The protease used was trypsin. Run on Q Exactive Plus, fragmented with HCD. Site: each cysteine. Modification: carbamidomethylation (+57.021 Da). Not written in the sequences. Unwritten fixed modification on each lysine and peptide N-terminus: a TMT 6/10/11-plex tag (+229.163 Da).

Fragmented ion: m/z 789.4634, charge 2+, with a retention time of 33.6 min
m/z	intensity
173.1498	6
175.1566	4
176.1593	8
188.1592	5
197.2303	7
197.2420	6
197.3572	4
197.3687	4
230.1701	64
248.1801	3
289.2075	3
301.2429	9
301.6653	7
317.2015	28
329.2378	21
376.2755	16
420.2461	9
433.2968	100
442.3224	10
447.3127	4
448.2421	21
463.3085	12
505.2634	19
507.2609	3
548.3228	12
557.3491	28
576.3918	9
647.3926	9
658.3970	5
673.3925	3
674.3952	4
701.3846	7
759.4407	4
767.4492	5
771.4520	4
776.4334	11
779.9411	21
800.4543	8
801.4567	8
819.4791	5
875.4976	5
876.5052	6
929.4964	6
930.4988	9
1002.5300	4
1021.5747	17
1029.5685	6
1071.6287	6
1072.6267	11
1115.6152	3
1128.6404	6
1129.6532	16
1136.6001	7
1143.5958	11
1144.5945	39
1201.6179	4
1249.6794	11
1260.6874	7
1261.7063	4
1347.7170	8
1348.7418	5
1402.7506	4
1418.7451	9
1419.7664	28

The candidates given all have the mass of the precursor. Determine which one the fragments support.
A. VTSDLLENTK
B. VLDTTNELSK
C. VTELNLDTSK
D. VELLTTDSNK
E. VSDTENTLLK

B

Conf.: 0.99
Marked peaks: 376.28 [y1], 463.31 [y2], 576.39 [y3], 819.48 [y5], 1021.57 [y7], 1136.60 [y8], 1249.68 [y9], 329.24 [b1], 442.32 [b2], 557.35 [b3], 658.40 [b4], 759.44 [b5], 1002.53 [b7], 1115.62 [b8], 301.24 [a1], 230.17 [intact tag]